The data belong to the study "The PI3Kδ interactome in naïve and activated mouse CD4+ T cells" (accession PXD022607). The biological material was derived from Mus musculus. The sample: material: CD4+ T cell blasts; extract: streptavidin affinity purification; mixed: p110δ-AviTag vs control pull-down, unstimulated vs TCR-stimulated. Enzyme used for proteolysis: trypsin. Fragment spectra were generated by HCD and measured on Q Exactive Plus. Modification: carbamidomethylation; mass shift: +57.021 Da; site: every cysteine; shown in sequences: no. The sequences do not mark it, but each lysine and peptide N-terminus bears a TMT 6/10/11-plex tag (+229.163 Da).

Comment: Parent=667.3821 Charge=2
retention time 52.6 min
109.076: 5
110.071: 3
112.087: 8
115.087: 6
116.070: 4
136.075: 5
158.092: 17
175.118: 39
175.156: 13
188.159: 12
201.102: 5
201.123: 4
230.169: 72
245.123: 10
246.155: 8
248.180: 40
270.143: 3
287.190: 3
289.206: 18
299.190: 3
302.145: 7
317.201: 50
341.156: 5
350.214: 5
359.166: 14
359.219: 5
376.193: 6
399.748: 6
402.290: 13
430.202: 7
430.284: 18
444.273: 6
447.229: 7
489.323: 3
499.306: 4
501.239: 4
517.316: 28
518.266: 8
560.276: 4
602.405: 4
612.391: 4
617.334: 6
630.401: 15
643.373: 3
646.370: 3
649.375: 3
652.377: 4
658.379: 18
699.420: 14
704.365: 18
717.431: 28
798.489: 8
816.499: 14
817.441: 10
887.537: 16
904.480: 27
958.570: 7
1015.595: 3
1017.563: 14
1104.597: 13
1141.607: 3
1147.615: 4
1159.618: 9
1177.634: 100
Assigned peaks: 230.169 = intact tag, 317.201 = b1, 175.118 = y1, 717.431 = b5, 517.316 = b3, 904.480 = y10, 704.365 = y8, 658.379 = p-H2O^2+, 289.206 = a1, 430.284 = b2, 158.092 = y1-NH3, 887.537 = b7, 630.401 = b4, 359.166 = y4-NH3, 1017.563 = y11, 816.499 = b6, 699.420 = b5-H2O, 402.290 = a2, 245.123 = y2-NH3, 798.489 = b6-H2O, 112.087 = imm(R-NH3), 518.266 = y6, 302.145 = y3-NH3, 447.229 = y5, 958.570 = b8, 430.202 = y5-NH3, 376.193 = y4, 617.334 = y7, 501.239 = y6-NH3, 499.306 = b3-H2O, 201.123 = int(IS), 602.405 = a4, 612.391 = b4-H2O, 1015.595 = b9, 489.323 = a3
Top candidate: SISISVAAGGSR - very high, 99%
Error: -5.1 ppm
Backbone bonds with an ion: 10 of 11
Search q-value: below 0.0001
From protein: Keratin, type II cytoskeletal 2 oral (Krt76, Q3UV17)
Location: 66-77
Species: Mus musculus
Order not fixed by the main ion series: G10-S11